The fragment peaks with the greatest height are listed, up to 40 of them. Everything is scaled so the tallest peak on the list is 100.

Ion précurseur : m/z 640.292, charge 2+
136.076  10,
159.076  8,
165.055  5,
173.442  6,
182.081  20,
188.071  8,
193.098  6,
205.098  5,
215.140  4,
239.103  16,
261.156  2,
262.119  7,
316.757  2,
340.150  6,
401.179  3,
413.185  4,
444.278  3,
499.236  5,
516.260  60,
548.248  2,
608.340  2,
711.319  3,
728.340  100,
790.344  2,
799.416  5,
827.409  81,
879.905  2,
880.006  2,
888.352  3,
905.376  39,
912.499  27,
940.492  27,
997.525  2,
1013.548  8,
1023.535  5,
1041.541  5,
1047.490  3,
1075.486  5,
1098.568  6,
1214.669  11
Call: REDFNQDIGW - probable
PTMs: none
Molecular formula: C56H78N16O19
Bonds covered: 6 of 9
Neutral mass: 1278.569 Da
Order not shown by the fragments: R1-D3, N5-Q6
Annotation:
136.076  10 [unassigned],
159.076  8 [unassigned],
165.055  5 [unassigned],
173.442  6 [unassigned],
182.081  20 [unassigned],
188.071  8 [unassigned],
193.098  6 [unassigned],
205.098  5 [y1],
215.140  4 [unassigned],
239.103  16 [unassigned],
261.156  2 [unassigned],
262.119  7 [y2],
316.757  2 [unassigned],
340.150  6 [unassigned],
401.179  3 [b3],
413.185  4 [unassigned],
444.278  3 [unassigned],
499.236  5 [unassigned],
516.260  60 [unassigned],
548.248  2 [b4],
608.340  2 [unassigned],
711.319  3 [unassigned],
728.340  100 [unassigned],
790.344  2 [b6],
799.416  5 [unassigned],
827.409  81 [unassigned],
879.905  2 [unassigned],
880.006  2 [unassigned],
888.352  3 [b7-NH3],
905.376  39 [b7],
912.499  27 [unassigned],
940.492  27 [unassigned],
997.525  2 [unassigned],
1013.548  8 [unassigned],
1023.535  5 [unassigned],
1041.541  5 [unassigned],
1047.490  3 [a9],
1075.486  5 [b9],
1098.568  6 [unassigned],
1214.669  11 [unassigned]
Probably co-isolated: RIMDPDVITGY [z=2] - y1 182.081, y2 239.103, y3 340.150, b4 516.260, b6 728.340, b7 827.409, b8 940.492, b9 1041.541, b10 1098.568

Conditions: Organism: Homo sapiens. Cryomilled cells lysed in IGEPAL buffer; HLA-I complexes captured with W6/32 antibody, eluted with 10% acetic acid, RP-HPLC fractionated into 48 fractions concatenated to 10; nanoLC C18 Orbitrap Fusion DDA, HCD, no enzyme. Prep note: protease digestion skipped. Tandem mass spectra were obtained on Orbitrap Fusion.